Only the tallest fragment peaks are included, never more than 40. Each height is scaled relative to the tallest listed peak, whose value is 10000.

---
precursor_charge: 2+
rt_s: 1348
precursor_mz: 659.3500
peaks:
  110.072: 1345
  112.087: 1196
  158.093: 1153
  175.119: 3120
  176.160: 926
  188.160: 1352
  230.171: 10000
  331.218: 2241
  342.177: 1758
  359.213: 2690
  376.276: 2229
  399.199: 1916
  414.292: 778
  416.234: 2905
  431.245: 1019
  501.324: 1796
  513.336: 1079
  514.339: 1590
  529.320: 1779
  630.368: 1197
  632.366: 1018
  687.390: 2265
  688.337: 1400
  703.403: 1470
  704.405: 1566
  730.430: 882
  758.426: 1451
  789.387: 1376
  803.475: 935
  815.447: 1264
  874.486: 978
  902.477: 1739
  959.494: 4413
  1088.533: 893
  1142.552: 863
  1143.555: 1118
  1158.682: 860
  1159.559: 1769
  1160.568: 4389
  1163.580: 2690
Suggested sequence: [TMT6plex]-EGLTGAGSGPSR, 0.90
Modifications: a TMT 6/10/11-plex tag on the N-terminus; Molecular formula: C51[13C]4H93N16[15N]O20; Calculated mass: 1316.6887 Da; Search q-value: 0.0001; Protein's organism: Mus musculus; Measured neutral mass: 1316.685 Da
Assigned peaks: y1 175.119 | y8 688.337 | y9 789.387 | b1 359.213 | b2 416.234 | b3 529.320 | b4 630.368 | b5 687.390 | b6 758.426 | b7 815.447 | b8 902.477 | b9 959.494 | y1-NH3 158.093 | y3-NH3 342.177 | y4-NH3 399.199 | a1 331.218 | a3 501.324 | a6 730.430 | a8 874.486 | imm. R-NH3 112.087 | intact tag 230.171

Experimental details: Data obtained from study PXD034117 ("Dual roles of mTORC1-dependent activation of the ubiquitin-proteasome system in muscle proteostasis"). Organism of origin: Mus musculus. Sample conditions: material: skeletal muscle. Digestion enzyme: trypsin. Note that the instrument was Q Exactive HF.